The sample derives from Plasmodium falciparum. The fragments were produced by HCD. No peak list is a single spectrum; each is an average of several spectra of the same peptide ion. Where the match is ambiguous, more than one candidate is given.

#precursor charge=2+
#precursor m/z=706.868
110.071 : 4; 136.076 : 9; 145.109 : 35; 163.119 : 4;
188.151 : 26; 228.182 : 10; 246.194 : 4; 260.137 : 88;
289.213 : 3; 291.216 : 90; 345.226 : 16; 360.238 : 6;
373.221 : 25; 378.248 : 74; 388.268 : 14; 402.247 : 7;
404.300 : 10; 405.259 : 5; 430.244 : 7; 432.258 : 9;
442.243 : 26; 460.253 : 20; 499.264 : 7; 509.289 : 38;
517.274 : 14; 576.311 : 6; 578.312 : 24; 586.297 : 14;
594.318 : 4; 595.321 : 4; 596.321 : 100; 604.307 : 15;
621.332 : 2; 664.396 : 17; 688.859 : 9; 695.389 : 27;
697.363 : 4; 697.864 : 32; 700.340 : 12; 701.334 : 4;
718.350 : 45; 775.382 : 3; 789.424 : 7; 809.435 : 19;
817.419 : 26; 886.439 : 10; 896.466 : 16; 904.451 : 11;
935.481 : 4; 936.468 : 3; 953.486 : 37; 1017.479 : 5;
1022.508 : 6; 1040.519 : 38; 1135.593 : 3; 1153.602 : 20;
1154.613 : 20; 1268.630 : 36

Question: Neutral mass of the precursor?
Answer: Take the m/z, subtract 1.00728, multiply what remains by 2, and you get 1411.721 Da.

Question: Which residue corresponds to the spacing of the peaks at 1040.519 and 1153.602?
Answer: It works out to 113.083, which fits leucine or isoleucine (L/I) (residue mass 113.084).

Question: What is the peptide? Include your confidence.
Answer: [iTRAQ4plex]-DLSGSNVSMSK[iTRAQ4plex]
Probability: 99%

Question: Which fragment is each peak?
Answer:
- 291.216: y1
- 378.248: y2
- 509.289: y3
- 596.321: y4
- 695.389: y5
- 809.435: y6
- 896.466: y7
- 953.486: y8
- 1040.519: y9
- 1153.602: y10
- 260.137: b1
- 373.221: b2
- 460.253: b3
- 517.274: b4
- 604.307: b5
- 718.350: b6
- 817.419: b7
- 904.451: b8
- 360.238: y2-H2O
- 578.312: y4-H2O
- 935.481: y8-H2O
- 936.468: y8-NH3
- 1022.508: y9-H2O
- 1135.593: y10-H2O
- 442.243: b3-H2O
- 499.264: b4-H2O
- 586.297: b5-H2O
- 700.340: b6-H2O
- 886.439: b8-H2O
- 1017.479: b9-H2O
- 345.226: a2
- 432.258: a3
- 576.311: a5
- 789.424: a7
- 697.864: prec-H2O 2+
- 145.109: cleaved tag
- 701.334: b6-H2O iso1
- 1154.613: y10 iso1

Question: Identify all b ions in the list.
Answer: b1, b2, b3, b4, b5, b6, b7 and b8.

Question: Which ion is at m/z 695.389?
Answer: The ion y5 gives the peak at m/z 695.389; it corresponds to the last 5 residues (VSMSK), charge 1+.

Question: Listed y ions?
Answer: y1, y2, y3, y4, y5, y6, y7, y8, y9 and y10.